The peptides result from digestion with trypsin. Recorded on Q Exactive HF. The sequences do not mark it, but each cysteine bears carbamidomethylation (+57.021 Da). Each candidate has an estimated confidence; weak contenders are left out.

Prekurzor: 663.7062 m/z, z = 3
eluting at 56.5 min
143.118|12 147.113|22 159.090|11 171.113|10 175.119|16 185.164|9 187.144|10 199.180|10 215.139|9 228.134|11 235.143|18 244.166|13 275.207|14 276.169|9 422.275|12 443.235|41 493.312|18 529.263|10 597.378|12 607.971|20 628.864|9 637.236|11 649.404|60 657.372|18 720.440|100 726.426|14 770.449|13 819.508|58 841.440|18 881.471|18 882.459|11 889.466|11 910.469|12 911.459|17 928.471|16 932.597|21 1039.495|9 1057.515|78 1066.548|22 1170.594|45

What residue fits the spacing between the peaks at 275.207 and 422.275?
A gap of 147.068 fits phenylalanine (F), residue mass 147.068.

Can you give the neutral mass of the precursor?
1988.097 Da, where the mass equals 3 times (m/z − 1.00728).

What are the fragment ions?
147.113 y1 +K | 275.207 y2 +K | 422.275 y3 +F | 493.312 y4 +A | 649.404 y6 +GV | 720.440 y7 +A | 819.508 y8 +V | 932.597 y9 +L | 881.471 y18^2 | 841.440 b9 | 928.471 b10 +S | 1057.515 b11 +E | 529.263 b11^2 | 1170.594 b12 +L | 910.469 b10-H2O | 1039.495 b11-H2O | 143.118 int. VA-CO | 171.113 int. VA | 228.134 int. VAG | 276.169 int. FK

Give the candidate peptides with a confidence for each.
KVAGGALEDSELVAGVAFKK (99%)

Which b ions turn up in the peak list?
b9, b10, b11 and b12.